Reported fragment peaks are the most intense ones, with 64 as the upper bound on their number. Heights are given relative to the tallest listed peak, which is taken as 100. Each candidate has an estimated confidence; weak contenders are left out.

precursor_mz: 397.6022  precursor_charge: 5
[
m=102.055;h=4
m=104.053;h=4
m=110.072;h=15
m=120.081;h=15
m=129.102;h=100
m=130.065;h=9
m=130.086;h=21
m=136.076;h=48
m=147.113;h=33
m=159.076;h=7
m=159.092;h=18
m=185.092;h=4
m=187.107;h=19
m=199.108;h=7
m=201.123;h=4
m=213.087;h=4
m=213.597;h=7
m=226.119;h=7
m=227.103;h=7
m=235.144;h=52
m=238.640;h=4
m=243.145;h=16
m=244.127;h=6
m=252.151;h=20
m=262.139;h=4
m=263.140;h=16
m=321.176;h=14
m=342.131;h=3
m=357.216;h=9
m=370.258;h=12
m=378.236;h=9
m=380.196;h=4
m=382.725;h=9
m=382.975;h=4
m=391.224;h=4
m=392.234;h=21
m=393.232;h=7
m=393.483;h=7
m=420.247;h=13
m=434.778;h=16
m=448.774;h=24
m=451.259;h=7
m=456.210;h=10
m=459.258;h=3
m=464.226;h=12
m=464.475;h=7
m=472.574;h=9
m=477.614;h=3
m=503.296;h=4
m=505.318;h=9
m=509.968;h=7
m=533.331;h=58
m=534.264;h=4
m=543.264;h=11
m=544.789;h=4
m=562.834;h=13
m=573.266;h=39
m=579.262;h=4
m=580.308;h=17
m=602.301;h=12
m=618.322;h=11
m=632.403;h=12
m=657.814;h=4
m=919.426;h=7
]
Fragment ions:
147.11 → y1 +K
503.30 → y4 +ERA
252.15 → y4^2+
618.32 → y5 +D
919.43 → y7 +DW
573.27 → y9^2+ +PE
472.57 → y12^3+ +AAK
543.26 → y14^3+ +PD
357.22 → b3 +IKD
129.10 → y1-H2O
130.09 → y1-NH3
201.12 → y2-NH3
243.15 → y4-H2O^2+
342.13 → internal-PED
456.21 → internal-KDPD
580.31 → internal-PDAAKP
102.06 → imm. E
159.09 → imm. W
Sequences that fit:
1. IKDPDAAKPEDWDERAK: 90%
Molecular formula: C86H134N24O30; Monoisotopic mass: 1982.9698 Da; Error: +2.4 ppm; Explained intensity: 38%; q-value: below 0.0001; Protein match: Calreticulin (Calr, P14211); Order not fixed by the main ion series: I1-D3, P4-D5, A6-K8, P9-E10, D11-W12, E14-A16

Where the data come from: Sample: Mus musculus. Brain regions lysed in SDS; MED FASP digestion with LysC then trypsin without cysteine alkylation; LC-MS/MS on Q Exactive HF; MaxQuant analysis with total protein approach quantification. Sample conditions: strain: C57BL/10J; extract: SDS lysate, MED FASP LysC and trypsin digest. The enzyme used for digestion was trypsin. How were the spectra acquired? On Q Exactive HF, using HCD.